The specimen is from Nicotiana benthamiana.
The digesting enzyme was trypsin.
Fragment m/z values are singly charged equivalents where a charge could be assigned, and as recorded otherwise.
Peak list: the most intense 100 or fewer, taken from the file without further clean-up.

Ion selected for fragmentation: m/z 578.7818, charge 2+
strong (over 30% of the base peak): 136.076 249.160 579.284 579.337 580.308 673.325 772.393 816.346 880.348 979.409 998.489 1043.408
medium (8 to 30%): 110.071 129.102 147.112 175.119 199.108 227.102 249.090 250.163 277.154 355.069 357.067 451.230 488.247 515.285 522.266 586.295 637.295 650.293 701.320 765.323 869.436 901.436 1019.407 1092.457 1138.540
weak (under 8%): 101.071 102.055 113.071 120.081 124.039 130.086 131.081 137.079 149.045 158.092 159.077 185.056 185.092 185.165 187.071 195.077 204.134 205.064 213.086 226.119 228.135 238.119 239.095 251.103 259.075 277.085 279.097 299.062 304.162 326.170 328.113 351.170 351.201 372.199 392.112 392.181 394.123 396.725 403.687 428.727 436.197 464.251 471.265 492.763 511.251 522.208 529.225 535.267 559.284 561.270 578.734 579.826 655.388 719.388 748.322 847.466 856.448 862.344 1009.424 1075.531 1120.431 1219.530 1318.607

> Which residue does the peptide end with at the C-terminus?
R, that is, arginine.

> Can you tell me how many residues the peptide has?
The peptide has 11 residues.

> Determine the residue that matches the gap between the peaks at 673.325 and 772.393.
A residue mass of 99.068, that of valine (V), matches the observed gap of 99.068.

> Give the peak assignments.
998.489 y9
772.393 y7
673.325 y6
175.119 y1
488.247 y4
901.436 y8
559.284 y5
326.170 int PEV
304.162 y2
159.077 b2
102.055 imm. E
131.081 a2
158.092 y1-17
511.251 int PEVNA
238.119 b3-18
228.135 a3

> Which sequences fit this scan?
  GTPEVNAPSER | 99%

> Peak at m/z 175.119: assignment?
The ion y1 accounts for m/z 175.119: the last residue (R), charge 1+.

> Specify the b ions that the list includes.
b2.

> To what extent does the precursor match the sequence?
Calc. m/z 578.7833, error -2.6 ppm.

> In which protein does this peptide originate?
Uncharacterized protein LOC104232248 isoform X1 (LOC104232248, A0A1U7WUV6, Nicotiana sylvestris), residues 1467 to 1477 (shared; other genes: 1).